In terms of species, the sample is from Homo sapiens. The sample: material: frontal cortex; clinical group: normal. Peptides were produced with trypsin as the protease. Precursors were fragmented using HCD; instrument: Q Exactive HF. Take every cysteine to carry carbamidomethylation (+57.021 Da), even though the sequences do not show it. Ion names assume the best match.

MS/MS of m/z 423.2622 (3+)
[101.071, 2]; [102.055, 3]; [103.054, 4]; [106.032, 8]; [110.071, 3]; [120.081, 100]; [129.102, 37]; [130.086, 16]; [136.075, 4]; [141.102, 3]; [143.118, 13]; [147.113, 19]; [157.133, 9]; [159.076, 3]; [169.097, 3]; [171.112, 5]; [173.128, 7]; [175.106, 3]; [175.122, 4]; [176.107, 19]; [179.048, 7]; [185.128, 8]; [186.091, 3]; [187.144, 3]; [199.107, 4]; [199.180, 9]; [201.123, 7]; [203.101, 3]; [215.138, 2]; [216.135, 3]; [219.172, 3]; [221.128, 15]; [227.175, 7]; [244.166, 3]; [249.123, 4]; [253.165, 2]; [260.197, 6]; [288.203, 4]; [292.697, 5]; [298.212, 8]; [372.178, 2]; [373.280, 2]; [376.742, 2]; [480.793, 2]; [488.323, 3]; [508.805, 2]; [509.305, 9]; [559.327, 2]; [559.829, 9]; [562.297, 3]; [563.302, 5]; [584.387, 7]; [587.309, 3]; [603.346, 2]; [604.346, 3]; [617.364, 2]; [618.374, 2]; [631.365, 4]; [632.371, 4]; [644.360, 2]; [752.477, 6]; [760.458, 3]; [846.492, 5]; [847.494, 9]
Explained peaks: y1 +K 147.113 | y5 584.387 | y5^2+ 292.697 | y7 +PA 752.477 | y7^2+ 376.742 | b2 +TT 203.101 | y1-18 129.102 | y1-17 130.086 | a2 175.106
ID: TTLSLPAPAIRK (strong, 90%)
Modifications: none | Formula: C57H102N16O16 | Cleavages seen: 4 of 11 | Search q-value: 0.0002 | Source protein: Phospholipid phosphatase 3 (PLPP3, O14495) | Residues: 282-293 | Neutral mass: 1266.765 Da | Residues the ladder does not order: L3-L5, P6-A7, P8-R11